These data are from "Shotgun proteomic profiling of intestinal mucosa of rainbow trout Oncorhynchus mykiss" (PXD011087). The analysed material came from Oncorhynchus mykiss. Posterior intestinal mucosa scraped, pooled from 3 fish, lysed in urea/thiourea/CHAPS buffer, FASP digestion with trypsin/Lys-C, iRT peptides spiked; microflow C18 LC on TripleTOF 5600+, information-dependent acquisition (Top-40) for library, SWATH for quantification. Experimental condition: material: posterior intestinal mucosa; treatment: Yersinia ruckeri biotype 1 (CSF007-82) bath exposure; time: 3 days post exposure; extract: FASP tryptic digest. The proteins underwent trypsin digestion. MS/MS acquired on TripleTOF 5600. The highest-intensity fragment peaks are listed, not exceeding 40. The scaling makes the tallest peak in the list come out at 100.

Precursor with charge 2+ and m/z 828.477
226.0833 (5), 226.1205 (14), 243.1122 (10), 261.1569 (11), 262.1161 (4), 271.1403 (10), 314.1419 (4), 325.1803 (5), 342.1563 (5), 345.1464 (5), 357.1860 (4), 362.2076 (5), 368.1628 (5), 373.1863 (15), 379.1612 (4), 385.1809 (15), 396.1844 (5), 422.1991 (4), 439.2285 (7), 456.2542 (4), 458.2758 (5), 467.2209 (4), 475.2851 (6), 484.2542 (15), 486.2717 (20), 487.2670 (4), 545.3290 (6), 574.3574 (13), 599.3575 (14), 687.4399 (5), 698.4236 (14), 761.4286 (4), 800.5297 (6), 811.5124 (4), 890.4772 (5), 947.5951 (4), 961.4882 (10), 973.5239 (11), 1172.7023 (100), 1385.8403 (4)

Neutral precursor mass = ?
1654.939 Da [(m/z − 1.00728) × 2].

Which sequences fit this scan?
  AAQNVPQFLIVLTGGK - 99%

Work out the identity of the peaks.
[(226.1205, "int. PQ"), (261.1569, "y(3)"), (271.1403, "b(3)"), (357.1860, "a(4)"), (362.2076, "y(4)"), (368.1628, "b(4)-NH3"), (373.1863, "int. PQF"), (385.1809, "b(4)"), (439.2285, "int. QNVP"), (456.2542, "a(5)"), (467.2209, "b(5)-NH3"), (475.2851, "y(5)"), (484.2542, "b(5)"), (486.2717, "int. PQFL"), (574.3574, "y(6)"), (599.3575, "int. PQFLI"), (687.4399, "y(7)"), (698.4236, "int. PQFLIV"), (800.5297, "y(8)"), (947.5951, "y(9)"), (1172.7023, "y(11)"), (1385.8403, "y(13)")]